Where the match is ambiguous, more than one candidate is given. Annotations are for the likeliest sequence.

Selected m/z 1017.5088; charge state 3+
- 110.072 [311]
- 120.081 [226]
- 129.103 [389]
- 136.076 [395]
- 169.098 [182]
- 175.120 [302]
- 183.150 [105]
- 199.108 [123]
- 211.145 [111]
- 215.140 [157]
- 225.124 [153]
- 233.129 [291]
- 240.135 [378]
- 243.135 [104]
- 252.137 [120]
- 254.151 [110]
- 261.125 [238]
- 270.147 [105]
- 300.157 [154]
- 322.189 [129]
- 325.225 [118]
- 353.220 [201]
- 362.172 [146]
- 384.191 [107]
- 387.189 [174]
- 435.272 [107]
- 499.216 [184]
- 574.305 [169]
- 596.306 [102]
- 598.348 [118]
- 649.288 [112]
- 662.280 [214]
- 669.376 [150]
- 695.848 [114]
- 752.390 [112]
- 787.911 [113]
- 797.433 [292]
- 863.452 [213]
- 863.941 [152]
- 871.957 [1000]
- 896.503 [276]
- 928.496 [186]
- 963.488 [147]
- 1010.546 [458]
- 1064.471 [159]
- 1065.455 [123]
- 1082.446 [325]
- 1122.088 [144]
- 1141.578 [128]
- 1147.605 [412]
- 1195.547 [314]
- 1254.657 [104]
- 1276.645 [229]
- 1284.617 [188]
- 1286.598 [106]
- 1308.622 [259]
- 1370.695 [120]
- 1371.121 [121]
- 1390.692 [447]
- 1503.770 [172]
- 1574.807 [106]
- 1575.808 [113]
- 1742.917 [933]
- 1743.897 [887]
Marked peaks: 175.120 [y1 +R], 322.189 [y2 +F], 435.272 [y3 +I], 669.376 [y5 +AY], 797.433 [y6 +Q], 896.503 [y7 +V], 1010.546 [y8 +N], 1147.605 [y9 +H], 574.305 [y9++], 1276.645 [y10 +E], 1390.692 [y11 +N], 695.848 [y11++], 1503.770 [y12 +I], 752.390 [y12++], 1574.807 [y13 +A], 787.911 [y13++], 1742.917 [y15 +PA], 871.957 [y15++], 928.496 [y16++ +I], 261.125 [b2 +YP], 362.172 [b3 +T], 662.280 [b6 +AND], 1082.446 [b10], 1308.622 [b12 +II], 233.129 [a2], 169.098 [internal PA], 183.150 [internal IP-CO], 199.108 [internal PT], 211.145 [internal IP], 215.140 [internal EI-CO], 225.124 [internal EI-H2O], 240.135 [internal PAA], 243.135 [internal EI], 252.137 [internal PTA-H2O], 270.147 [internal PTA], 353.220 [internal IPAA], 384.191 [internal PTAN], 387.189 [internal GSEI], 499.216 [internal PTAND], 596.306 [internal PAAINE], 110.072 [Imm-H], 120.081 [Imm-F], 136.076 [Imm-Y], 1575.808 [y13 13C]
Possible peptides:
- YPTANDFGSEIIPAAINEHNVQAYIFR (0.99)
PTMs: none
Explained intensity: 73%
Backbone bonds with an ion: 18 of 26
Measured neutral mass: 3049.505 Da
Residues the ladder does not order: Y1-P2, A4-D6, F7-E10, P13-A14, A23-Y24

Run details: enzyme=trypsin. The peptide ions were fragmented by HCD.